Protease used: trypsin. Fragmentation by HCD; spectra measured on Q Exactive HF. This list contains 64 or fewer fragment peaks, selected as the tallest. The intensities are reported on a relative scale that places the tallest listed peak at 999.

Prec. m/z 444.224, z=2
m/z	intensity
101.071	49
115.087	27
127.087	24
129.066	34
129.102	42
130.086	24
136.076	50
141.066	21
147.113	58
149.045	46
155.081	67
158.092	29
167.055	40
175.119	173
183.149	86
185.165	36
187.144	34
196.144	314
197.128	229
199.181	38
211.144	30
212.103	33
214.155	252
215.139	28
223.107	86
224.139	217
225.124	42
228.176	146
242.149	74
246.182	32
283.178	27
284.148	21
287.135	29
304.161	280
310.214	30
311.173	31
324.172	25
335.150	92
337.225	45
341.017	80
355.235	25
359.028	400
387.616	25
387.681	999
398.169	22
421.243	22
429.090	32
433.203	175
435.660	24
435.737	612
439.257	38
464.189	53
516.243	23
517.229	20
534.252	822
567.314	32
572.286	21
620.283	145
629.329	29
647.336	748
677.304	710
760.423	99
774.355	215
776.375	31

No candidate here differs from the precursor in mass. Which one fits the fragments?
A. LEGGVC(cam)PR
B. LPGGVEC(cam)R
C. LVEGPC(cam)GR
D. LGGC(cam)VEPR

Selected: B, LPGGVEC(cam)R.

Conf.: near certain
Peak identities:
y7^2: 387.68
y6: 677.30
y7: 774.36
y1: 175.12
y5: 620.28
y2: 335.15
a2: 183.15
y3: 464.19
int(PGG): 212.10
int(PGGV): 311.17
b2: 211.14
y1-17: 158.09
Probably mixed in: QLITEER (2+), giving b2 242.15, y2 304.16, b3 355.24, y3 433.20, y4 534.25, y5 647.34, y6 760.42